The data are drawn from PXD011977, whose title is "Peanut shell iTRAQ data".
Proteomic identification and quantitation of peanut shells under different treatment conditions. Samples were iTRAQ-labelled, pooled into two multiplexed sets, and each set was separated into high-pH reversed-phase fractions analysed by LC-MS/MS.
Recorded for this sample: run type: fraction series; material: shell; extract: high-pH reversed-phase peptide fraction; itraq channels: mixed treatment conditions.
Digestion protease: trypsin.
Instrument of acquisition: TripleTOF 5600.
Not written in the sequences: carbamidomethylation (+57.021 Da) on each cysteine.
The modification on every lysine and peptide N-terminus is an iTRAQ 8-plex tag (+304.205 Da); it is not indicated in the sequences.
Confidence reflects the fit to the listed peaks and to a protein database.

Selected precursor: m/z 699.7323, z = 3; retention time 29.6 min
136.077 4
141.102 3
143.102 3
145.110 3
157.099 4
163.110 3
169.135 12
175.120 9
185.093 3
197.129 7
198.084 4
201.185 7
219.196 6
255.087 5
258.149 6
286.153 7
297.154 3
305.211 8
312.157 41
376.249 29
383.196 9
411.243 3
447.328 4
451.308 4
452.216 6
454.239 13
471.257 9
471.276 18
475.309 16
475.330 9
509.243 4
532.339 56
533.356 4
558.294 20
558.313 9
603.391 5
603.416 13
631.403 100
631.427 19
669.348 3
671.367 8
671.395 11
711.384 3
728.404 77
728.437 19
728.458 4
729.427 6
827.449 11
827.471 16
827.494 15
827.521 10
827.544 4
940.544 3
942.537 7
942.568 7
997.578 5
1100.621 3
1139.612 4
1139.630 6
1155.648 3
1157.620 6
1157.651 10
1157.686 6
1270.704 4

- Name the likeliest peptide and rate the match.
  AVGVPVDASGLVGISPAQR, almost certain, 99%

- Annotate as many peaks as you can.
    157.10 internal VG
  169.14 internal VP-CO
  175.12 y1
  185.09 internal SP
  197.13 internal VP
  286.15 y2-NH3
  297.15 internal PAQ
  305.21 whole tag
  312.16 internal PVD
  376.25 b1
  447.33 a2
  454.24 y4-NH3
  471.28 y4
  532.34 b3
  558.29 y5
  603.42 a4
  631.40 b4
  671.40 y6
  711.38 y7-NH3
  728.40 y7
  728.46 b5
  827.47 y8
  827.52 b6
  940.54 y9
  942.57 b7
  997.58 y10
  1100.62 b9
  1139.63 b10-H2O
  1155.65 y12
  1157.65 b10

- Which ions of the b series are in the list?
  b1, b3, b4, b5, b6, b7, b9 and b10.

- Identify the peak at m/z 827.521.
  At m/z 827.521 the ion is b6, which denotes the first 6 residues (AVGVPV), charge 1+.

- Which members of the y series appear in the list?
  y1, y4, y5, y6, y7, y8, y9, y10 and y12.